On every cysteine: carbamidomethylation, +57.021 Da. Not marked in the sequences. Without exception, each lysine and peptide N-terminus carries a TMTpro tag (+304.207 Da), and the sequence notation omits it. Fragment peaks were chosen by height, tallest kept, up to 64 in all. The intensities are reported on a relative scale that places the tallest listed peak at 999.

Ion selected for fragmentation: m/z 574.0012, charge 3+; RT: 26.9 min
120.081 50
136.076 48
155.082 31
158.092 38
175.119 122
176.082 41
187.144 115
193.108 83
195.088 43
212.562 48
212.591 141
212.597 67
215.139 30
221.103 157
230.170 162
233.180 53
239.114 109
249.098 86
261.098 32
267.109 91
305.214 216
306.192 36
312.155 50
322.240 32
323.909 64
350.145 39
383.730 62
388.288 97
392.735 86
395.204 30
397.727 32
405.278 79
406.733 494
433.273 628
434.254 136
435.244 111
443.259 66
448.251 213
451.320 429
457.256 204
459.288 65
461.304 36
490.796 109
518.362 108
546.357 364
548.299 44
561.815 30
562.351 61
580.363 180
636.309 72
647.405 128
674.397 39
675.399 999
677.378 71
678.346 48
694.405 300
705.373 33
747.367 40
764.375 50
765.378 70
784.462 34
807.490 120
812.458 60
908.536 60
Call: QIEHTLNEK
Probability correct: 99%
Other candidates: none
Formula: C63[13C]14H128N16[15N]4O23; Error: +0.3 ppm; Bonds covered: 8 of 8; Precursor neutral mass: 1718.982 Da
Fragment assignments:
ion	m/z
b3	675.399
b1	433.273
b4 2+	406.733
y1	451.320
b2	546.357
y3	694.405
cleaved tag	305.214
b5-H2O 2+	448.251
b5 2+	457.256
y2	580.363
HT-H2O internal	221.103
a3	647.405
y4	807.490
TL-CO internal	187.144
HT internal	239.114
a2	518.362
EH internal	267.109
EH-H2O internal	249.098
a1	405.278
y3-NH3	677.378
y2-H2O	562.351
b4	812.458
y5	908.536
a4	784.462
b4-H2O 2+	397.727
TL internal	215.139
b7-H2O 2+	561.815

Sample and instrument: Organism: Rattus norvegicus. Conditions of this sample: material: whole brain. Peptides were produced with trypsin as the protease. Acquired on Orbitrap Fusion with HCD.